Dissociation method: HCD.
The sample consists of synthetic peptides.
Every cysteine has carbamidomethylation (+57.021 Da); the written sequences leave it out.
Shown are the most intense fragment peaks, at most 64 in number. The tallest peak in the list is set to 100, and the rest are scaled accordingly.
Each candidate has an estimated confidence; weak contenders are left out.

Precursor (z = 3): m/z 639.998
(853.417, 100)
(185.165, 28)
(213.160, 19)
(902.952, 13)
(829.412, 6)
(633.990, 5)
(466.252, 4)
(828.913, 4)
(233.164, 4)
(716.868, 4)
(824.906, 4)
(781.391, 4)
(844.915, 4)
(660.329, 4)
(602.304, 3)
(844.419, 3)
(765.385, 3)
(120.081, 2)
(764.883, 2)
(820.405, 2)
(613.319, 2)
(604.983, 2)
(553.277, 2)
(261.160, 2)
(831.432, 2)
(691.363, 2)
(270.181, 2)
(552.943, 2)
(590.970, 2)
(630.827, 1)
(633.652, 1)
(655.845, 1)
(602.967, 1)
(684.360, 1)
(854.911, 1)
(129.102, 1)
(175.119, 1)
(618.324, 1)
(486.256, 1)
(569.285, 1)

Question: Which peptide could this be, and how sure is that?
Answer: {"IVGSEIDSTGKFAFPGHR": "99%"}

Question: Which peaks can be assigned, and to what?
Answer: 853.417: y16 2+, 185.165: a2, 213.160: b2, 902.952: y17 2+, 633.990: prec-H2O 3+, 466.252: y4, 716.868: y13 2+, 824.906: y15 2+, 781.391: y14 2+, 844.915: y16-H2O 2+ 13C, 660.329: y12 2+, 602.304: y17 3+, 844.419: y16-H2O 2+, 120.081: imm. F, 613.319: y5, 831.432: y7, 270.181: b3, 684.360: y6, 175.119: y1, 486.256: b5, 569.285: y16 3+